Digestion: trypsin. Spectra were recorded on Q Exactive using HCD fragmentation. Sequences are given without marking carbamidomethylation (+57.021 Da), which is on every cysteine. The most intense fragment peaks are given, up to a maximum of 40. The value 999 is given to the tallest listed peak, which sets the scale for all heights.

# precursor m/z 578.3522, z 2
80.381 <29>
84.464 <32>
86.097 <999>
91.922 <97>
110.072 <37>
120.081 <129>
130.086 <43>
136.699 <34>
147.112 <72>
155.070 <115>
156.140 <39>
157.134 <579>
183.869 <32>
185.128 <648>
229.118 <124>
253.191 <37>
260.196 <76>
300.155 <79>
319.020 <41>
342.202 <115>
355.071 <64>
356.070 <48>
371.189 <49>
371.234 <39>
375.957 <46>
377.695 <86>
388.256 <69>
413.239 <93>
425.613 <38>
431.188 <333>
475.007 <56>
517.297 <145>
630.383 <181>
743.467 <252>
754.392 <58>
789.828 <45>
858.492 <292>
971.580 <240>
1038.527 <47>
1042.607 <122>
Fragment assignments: imm(L/I) = 86.097, y1-NH3 = 130.086, y1 = 147.112, a2 = 157.134, b2 = 185.128, int LD = 229.118, y2 = 260.196, int ALD = 300.155, int LDL = 342.202, int LEQ = 371.189, y3 = 388.256, b4 = 413.239, y4 = 517.297, y5 = 630.383, y6 = 743.467, y7 = 858.492, y8 = 971.580, y9 = 1042.607
Rank 1: LALDLLEQIK
Match probability: 0.99
Modified residues: none; Monoisotopic mass: 1154.6911 Da; Mass error: -1.1 ppm; Share of listed intensity explained: 74%; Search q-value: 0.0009; Observed mass: 1154.690 Da; Residues whose order the peaks leave open: none